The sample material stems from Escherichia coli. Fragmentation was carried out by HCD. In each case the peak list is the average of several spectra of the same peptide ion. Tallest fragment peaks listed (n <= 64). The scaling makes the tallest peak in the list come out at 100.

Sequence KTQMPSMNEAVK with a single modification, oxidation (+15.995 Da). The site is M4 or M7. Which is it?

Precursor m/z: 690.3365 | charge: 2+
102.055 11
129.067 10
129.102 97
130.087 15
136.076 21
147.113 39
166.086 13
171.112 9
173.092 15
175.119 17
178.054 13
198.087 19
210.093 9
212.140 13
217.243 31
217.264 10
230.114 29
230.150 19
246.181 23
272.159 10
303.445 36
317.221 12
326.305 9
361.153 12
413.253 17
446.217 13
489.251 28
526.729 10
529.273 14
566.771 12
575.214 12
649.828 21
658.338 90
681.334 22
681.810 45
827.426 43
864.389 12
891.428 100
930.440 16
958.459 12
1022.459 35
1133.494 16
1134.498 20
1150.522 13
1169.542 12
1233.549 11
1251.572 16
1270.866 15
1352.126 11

The residue carrying it is M7: KTQMPSM[+15.9949]NEAVK. Supporting ion data: y8++ at 446.217, b4 at 489.251 and y8 at 891.428. Fit: M7, not M4.

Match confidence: very high
Assigned peaks: y8 (891.428); y1-H2O (129.102); prec-CH4SO++ (658.338); y8-CH4SO (827.426); y1 (147.113); y9 (1022.459); internal TQ (230.114); b4 (489.251); y2 (246.181); prec-H2O++ (681.334); b10 (1134.498); b2 (230.150); y10-NH3 (1133.494); y11 (1251.572); y1-NH3 (130.087); b2-H2O (212.140); y8++ (446.217); y10 (1150.522); y3 (317.221); y9-CH4SO (958.459); internal TQM (361.153); internal PSM[+15.9949]NE (575.214); imm(E) (102.055); b11 (1233.549); internal AV (171.112)